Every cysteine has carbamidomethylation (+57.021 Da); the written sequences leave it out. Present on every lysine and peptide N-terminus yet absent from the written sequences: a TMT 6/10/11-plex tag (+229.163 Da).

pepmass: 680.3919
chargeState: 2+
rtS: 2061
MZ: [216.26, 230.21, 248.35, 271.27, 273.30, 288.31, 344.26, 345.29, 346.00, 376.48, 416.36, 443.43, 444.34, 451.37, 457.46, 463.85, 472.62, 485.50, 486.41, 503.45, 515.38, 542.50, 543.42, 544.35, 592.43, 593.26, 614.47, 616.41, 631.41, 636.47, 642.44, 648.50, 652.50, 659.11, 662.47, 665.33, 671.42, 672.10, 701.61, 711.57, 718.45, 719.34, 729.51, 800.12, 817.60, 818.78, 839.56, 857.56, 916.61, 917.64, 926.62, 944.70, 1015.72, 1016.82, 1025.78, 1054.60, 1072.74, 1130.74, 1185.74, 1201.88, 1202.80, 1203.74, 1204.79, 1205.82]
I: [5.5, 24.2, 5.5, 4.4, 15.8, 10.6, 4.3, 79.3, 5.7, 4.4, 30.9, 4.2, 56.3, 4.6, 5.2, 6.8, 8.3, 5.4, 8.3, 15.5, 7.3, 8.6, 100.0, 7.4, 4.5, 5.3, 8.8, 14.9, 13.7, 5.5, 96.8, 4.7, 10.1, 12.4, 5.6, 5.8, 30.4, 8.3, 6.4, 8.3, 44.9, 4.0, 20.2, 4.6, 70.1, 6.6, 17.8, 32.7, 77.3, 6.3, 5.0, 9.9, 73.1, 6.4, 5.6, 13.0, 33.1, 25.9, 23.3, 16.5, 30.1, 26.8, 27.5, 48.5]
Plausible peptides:
#1 DVVVSQSQLR | 0.99
Chemical formula: C55[13C]4H103N16[15N]O19 | Precursor error: -2.1 ppm | Backbone bonds with an ion: 9 of 9 | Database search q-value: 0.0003 | Protein match: Cytosolic 5'-nucleotidase 1A (Nt5c1a, A3KFX0) | Taxon: Mus musculus | Order not fixed by the main ion series: none
Interpreted peaks: y2-NH3 = 271.27, y2 = 288.31, b1 = 345.29, y3 or a2 = 416.36, b2 = 444.34, y4-H2O = 485.50, y4-NH3 = 486.41, y4 = 503.45, a3 = 515.38, b3 = 543.42, b3 isotope = 544.35, a4 = 614.47, y5 = 631.41, b4 = 642.44, p-H2O^2+ = 671.42, b5-H2O = 711.57, y6 = 718.45, y6 isotope = 719.34, b5 = 729.51, y7 = 817.60, y7 isotope = 818.78, b6-H2O = 839.56, b6 = 857.56, y8 = 916.61, y8 isotope = 917.64, b7-H2O = 926.62, b7 = 944.70, y9 = 1015.72, y9 isotope = 1016.82, b8-H2O = 1054.60, b8 = 1072.74, b9 = 1185.74

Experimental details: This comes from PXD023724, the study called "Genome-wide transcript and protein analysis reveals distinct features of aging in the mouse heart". The sample was sourced from Mus musculus. Cleaved with trypsin. Instrument: Orbitrap Fusion (fragmentation by CID). MS2 resolution: low (0.5 m/z tolerance).